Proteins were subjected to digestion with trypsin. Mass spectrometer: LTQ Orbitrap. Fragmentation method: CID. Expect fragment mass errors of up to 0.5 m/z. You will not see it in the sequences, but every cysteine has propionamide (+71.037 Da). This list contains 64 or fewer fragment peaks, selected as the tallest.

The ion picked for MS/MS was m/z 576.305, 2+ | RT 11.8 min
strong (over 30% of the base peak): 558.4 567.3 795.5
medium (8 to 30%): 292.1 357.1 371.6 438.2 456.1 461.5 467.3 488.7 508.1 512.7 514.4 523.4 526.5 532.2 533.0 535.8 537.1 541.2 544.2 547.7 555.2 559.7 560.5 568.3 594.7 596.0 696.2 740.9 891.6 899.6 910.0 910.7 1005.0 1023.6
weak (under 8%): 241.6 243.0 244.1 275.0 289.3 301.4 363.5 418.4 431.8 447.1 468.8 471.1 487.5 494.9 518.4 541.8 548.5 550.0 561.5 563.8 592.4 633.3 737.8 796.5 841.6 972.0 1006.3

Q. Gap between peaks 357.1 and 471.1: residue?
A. Spacing 114.0 -> asparagine (N), residue mass 114.0.

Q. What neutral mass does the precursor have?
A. 1150.595 Da, from (m/z − 1.00728) × 2.

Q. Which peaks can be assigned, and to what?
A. 438.2 is y3; 795.5 is y7; 910.7 is y8; 456.1 is y8 2+; 1023.6 is y9; 512.7 is y9 2+; 357.1 is b4; 471.1 is b5; 558.4 is b6; 541.2 is y10 2+ or b6-NH3; 567.3 is prec-H2O 2+; 796.5 is y7 isotope

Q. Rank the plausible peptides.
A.
1. AGIDNSGVYKK | 99%

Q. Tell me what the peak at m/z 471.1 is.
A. The m/z 471.1 peak is b5, meaning the first 5 residues (AGIDN), charge 1+.

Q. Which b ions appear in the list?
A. b4, b5 and b6.

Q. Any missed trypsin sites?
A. Yes: after K10 (1 in all).

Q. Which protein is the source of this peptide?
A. MurNAc-LAA domain-containing protein (CPZ25_009740, A0A4P9C869), residues 147 to 157.